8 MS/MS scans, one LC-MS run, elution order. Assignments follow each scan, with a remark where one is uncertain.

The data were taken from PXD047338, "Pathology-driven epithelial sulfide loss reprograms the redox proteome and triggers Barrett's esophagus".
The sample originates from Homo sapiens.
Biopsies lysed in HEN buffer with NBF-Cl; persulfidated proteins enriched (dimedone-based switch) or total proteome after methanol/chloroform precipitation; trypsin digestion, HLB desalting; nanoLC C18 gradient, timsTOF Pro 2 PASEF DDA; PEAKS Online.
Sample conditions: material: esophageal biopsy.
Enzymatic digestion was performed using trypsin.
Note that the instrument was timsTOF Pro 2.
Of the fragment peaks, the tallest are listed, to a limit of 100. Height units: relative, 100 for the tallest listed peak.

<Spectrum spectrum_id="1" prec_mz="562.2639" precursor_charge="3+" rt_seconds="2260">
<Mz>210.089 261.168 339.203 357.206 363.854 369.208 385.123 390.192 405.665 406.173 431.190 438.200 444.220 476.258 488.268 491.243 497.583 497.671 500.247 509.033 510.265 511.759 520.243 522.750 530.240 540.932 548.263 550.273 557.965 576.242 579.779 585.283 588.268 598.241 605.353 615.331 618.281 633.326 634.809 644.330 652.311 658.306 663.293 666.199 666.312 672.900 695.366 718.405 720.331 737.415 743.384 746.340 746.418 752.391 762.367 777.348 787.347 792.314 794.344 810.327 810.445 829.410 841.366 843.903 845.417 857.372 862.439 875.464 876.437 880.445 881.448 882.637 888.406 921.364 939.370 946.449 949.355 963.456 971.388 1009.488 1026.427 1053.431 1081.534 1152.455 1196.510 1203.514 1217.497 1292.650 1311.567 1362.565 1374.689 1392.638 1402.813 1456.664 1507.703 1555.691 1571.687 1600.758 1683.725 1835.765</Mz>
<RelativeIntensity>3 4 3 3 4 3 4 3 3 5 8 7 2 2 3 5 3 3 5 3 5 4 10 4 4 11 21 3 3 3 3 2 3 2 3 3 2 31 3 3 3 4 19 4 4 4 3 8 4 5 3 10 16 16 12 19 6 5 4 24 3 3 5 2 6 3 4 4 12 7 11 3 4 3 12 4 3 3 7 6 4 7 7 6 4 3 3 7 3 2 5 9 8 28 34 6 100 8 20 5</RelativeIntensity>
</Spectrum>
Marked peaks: 390.192 [y(3) +ENK]; 491.243 [y(4) +T]; 548.263 [y(5) +G]; 663.293 [y(6) +D]; 810.327 [y(7) +M[Oxidation]]; 405.665 [y(7)++]; 939.370 [y(8) +E]; 1456.664 [y(12)]; 1571.687 [y(13) +D]; 633.326 [b(5)]; 746.418 [b(6) +I]; 875.464 [b(7) +E]; 792.314 [y(7)-H2O]; 921.364 [y(8)-H2O]; 720.331 [y(12)-NH3++]; 777.348 [y(13)-H2O++]; 339.203 [b(3)-H2O]; 540.932 [prec-CH4SO+++]; 520.243 [int DKLM[Dioxidation]]
Top hit: IDKLM[Dioxidation]IEM[Oxidation]DGTENK (0.85)
PTMs: dioxidation on M5 and oxidation on M8
Theoretical neutral mass: 1683.7695 Da
Bond coverage: 9 of 13
Protein: Alpha-enolase (ENO1, P06733)
Location: 90-103
Organism: Homo sapiens
Order taken from the database: K3-M5, E12-K14

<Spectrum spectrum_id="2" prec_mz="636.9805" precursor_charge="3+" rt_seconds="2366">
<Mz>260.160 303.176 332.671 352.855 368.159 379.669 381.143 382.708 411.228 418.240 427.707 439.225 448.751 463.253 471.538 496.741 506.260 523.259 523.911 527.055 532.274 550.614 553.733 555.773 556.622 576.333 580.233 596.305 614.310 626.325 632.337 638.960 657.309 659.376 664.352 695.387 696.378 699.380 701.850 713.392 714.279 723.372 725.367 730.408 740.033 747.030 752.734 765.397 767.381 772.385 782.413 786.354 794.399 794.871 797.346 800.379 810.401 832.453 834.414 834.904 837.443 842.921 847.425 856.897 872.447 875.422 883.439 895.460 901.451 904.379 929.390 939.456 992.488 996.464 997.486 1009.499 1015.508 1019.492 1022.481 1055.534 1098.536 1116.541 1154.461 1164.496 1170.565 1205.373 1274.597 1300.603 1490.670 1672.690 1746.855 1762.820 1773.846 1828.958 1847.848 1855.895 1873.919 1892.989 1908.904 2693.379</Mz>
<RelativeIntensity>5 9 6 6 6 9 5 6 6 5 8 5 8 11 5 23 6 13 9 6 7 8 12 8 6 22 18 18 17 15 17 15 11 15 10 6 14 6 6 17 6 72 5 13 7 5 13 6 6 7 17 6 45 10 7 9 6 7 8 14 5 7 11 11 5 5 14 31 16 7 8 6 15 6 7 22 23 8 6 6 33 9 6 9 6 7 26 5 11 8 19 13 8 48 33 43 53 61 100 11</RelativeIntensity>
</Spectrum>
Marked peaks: 1098.536 [y(12)]; 657.309 [y(14)++ +TN]; 439.225 [b(4)]; 696.378 [b(6) +RT]; 506.260 [b(10)++]; 794.399 [b(16)++]; 794.871 [y(16)-H2O++]
Top hit: TVTHRTNSGGGDGPHISSK via the M+1 peak (0.35)

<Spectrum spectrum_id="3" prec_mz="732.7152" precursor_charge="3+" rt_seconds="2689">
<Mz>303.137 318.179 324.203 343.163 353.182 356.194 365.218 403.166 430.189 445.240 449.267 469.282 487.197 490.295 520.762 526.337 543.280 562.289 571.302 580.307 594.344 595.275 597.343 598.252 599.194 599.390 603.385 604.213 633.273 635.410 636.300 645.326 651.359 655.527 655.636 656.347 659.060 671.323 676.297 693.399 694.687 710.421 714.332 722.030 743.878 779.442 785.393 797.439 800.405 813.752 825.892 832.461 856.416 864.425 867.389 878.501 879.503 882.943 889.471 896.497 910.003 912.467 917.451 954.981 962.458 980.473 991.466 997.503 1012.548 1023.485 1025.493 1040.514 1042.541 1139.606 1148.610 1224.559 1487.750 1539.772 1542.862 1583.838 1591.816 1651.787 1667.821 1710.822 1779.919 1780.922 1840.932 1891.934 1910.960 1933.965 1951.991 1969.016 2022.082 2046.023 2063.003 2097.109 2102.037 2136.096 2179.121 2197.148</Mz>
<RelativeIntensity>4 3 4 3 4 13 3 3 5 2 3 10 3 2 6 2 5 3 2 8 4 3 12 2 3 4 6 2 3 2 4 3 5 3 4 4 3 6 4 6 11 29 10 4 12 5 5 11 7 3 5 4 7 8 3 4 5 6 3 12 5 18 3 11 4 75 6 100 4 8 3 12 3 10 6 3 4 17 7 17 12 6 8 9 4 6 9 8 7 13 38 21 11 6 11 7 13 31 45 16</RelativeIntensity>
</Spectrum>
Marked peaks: 743.878 [y(11)++]; 800.405 [y(12)++ +L]; 864.425 [y(13)++ +Q]; 1840.932 [y(14) +L]; 1969.016 [y(15) +Q]; 356.194 [b(3) +NLQ]; 469.282 [b(4) +L]; 597.343 [b(5) +Q]; 710.421 [b(6) +L]; 954.981 [b(15)++]; 1710.822 [y(13)-NH3]; 912.467 [y(14)-NH3++]; 1951.991 [y(15)-NH3]; 580.307 [b(5)-NH3]; 693.399 [b(6)-NH3]; 1042.541 [b(9)-NH3]; 1891.934 [b(15)-NH3]
Top hit: NLQLQLFMAQQEQRRLR with an aluminium ion in place of three protons (+23.958 Da); the site is not settled (0.40)

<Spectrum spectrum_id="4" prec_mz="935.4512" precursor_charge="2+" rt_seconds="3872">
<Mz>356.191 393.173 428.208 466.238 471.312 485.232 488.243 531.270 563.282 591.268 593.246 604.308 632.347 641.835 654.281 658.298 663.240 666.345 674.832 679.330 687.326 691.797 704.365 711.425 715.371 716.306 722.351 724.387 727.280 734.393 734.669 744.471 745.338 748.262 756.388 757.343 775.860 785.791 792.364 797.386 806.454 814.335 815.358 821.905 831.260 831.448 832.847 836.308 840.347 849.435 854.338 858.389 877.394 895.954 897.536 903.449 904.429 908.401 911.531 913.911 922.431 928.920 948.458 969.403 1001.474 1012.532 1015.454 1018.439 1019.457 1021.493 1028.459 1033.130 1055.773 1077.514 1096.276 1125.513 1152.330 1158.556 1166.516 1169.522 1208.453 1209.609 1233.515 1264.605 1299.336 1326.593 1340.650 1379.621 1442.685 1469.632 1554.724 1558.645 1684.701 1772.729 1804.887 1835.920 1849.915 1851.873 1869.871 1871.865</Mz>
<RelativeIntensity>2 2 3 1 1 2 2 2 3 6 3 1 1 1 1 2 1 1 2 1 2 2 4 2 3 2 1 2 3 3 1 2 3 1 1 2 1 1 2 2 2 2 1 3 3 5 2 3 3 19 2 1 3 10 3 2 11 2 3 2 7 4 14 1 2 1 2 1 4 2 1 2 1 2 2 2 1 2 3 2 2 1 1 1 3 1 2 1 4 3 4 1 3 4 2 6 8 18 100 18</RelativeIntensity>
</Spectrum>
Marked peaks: 792.364 [y(8)]; 948.458 [y(10) +VG]; 1166.516 [y(11) +W[Dioxidation]]; 1442.685 [y(13) +YL]; 757.343 [y(14)++ +A]; 428.208 [b(5)]; 591.268 [b(6) +Y]; 704.365 [b(7) +L]; 922.431 [b(8) +W[Dioxidation]]; 1021.493 [b(9) +V]; 904.429 [b(8)-H2O]; 563.282 [a(6)]; 1869.871 [prec]
Top hit: TPSAAYLW[Dioxidation]VGTGASEAEK (0.40)

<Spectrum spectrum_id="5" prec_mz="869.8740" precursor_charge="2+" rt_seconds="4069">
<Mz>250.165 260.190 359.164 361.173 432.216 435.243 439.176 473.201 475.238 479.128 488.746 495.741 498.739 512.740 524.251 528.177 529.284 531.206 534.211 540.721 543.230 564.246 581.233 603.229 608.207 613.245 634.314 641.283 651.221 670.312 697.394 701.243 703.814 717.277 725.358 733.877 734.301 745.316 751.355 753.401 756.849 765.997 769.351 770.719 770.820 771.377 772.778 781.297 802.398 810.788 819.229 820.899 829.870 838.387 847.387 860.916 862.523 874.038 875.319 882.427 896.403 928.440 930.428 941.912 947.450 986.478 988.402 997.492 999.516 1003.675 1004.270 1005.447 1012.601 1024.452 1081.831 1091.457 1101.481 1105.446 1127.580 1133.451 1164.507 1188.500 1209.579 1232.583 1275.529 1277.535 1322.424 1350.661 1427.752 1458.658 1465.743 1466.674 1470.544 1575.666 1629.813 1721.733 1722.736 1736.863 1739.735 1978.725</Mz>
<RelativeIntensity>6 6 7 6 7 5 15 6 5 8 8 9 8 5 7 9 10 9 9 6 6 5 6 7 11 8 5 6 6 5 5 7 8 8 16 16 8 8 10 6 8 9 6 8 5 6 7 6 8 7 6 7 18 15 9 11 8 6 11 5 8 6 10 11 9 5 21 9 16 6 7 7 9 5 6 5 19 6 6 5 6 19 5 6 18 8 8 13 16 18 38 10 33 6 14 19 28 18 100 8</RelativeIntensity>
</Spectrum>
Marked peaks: 439.176 [y(3) +M[Dioxidation]EK]; 1101.481 [y(9)]; 1188.500 [y(10) +S]; 1275.529 [y(11) +S]; 1575.666 [y(14) +SNV]; 751.355 [b(7)]; 534.211 [b(5)-NH3]
Top hit: YSNVSSIEDSFAM[Dioxidation]EK (0.35)

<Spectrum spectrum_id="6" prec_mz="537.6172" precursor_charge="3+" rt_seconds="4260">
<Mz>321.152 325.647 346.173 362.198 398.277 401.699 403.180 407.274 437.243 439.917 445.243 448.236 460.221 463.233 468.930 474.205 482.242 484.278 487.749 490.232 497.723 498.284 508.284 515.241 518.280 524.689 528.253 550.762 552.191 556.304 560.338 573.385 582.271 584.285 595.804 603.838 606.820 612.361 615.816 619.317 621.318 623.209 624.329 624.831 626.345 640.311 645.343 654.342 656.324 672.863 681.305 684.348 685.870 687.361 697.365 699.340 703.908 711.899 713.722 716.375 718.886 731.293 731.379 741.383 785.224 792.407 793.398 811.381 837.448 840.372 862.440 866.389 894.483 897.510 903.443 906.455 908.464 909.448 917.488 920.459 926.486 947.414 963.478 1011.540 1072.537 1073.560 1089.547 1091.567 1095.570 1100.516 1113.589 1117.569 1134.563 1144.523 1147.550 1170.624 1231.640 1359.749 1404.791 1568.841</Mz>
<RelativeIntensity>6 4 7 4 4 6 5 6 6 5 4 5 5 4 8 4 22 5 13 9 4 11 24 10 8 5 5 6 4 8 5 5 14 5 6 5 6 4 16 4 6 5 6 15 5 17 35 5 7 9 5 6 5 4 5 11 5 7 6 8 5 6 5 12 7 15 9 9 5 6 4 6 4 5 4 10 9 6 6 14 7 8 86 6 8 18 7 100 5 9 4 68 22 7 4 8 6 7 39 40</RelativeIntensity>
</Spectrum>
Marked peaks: 437.243 [y(3) +VYR]; 508.284 [y(4) +A]; 645.343 [y(5) +H]; 792.407 [y(6) +F]; 906.455 [y(7) +N]; 963.478 [y(8) +G]; 482.242 [y(8)++]; 1134.563 [y(9) +K[Carbamyl]]; 624.329 [y(10)++ +I]; 321.152 [y(2)-NH3]; 1117.569 [y(9)-NH3]; 615.816 [y(10)-NH3++]; 346.173 [b(3)-H2O]; 401.699 [b(7)-NH3++]
Top hit: YSLIK[Carbamyl]GNFHAVYR (0.90)
PTMs: carbamylation on K5
Theoretical neutral mass: 1609.8365 Da
Bond coverage: 8 of 12
Protein: Protein S100-A8 (S100A8, P05109)
Location: 19-31
Organism: Homo sapiens
Order taken from the database: Y1-L3, V11-R13

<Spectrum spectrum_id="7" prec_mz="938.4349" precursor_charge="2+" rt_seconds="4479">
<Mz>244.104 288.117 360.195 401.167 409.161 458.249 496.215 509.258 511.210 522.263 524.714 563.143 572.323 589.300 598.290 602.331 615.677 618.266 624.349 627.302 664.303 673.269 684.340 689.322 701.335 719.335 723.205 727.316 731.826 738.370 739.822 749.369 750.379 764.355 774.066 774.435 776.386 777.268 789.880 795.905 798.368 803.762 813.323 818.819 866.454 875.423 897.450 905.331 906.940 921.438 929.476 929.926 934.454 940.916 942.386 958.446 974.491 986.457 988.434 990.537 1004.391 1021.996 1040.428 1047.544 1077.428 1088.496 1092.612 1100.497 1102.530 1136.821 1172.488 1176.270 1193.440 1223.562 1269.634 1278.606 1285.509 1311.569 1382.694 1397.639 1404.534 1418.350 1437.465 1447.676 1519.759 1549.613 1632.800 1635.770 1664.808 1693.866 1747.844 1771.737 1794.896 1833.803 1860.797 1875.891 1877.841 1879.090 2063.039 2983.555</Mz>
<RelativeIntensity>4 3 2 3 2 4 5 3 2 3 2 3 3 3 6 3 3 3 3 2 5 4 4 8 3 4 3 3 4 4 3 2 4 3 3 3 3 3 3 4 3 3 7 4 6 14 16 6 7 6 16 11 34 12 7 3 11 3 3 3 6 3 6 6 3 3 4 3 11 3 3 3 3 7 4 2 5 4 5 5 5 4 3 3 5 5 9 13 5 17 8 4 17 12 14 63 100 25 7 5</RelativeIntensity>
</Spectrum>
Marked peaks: 602.331 [y(5)]; 776.386 [y(7) +SS]; 934.454 [y(9) +SA]; 1047.544 [y(10) +I]; 1632.800 [y(15)]; 1100.497 [b(10)]; 511.210 [b(5)-H2O]; 929.926 [prec-NH3++]; 1875.891 [prec]
Top hit: NEIN[Deamidated]GNWISASSINEAR (0.20) / NEINGN[Deamidated]WISASSINEAR (0.05)
The fragments leave the site open.

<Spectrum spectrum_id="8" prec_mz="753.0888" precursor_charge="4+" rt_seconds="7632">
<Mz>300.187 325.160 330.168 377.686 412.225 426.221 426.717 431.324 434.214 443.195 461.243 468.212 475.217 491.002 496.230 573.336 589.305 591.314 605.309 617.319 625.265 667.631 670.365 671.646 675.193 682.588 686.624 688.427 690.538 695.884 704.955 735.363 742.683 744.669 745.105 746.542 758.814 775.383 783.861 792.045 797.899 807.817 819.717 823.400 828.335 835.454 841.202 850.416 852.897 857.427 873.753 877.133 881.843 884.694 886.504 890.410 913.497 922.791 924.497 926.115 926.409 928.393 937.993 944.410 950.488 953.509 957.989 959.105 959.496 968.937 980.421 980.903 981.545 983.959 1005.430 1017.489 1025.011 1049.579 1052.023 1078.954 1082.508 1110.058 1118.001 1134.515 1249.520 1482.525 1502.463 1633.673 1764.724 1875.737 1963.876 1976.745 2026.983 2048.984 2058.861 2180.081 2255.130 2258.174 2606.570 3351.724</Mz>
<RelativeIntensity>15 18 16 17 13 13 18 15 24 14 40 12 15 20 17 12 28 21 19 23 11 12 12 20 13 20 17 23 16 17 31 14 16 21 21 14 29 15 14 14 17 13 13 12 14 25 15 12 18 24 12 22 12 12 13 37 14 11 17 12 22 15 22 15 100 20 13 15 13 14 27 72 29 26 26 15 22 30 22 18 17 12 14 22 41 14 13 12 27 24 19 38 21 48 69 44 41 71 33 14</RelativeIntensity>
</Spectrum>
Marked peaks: 461.243 [y(3) +WQK]; 589.305 [y(5) +GA]; 775.383 [y(6) +W]; 890.410 [y(7) +D]; 1005.430 [y(8) +D]; 758.814 [y(12)++]; 980.903 [y(16)++]; 591.314 [b(5)]; 377.686 [b(6)++ +Y]; 426.221 [b(7)++ +P]; 950.488 [b(8) +V]; 1049.579 [b(9) +V]; 1118.001 [b(19)++]; 807.817 [y(13)-NH3++]; 928.393 [y(15)-H2O++]; 475.217 [int DYPV]
Top hit: SFIKDYPVVSIEDPFDQDDWGAWQK + an aluminium ion in place of three protons (+23.958 Da) (site open) (0.40)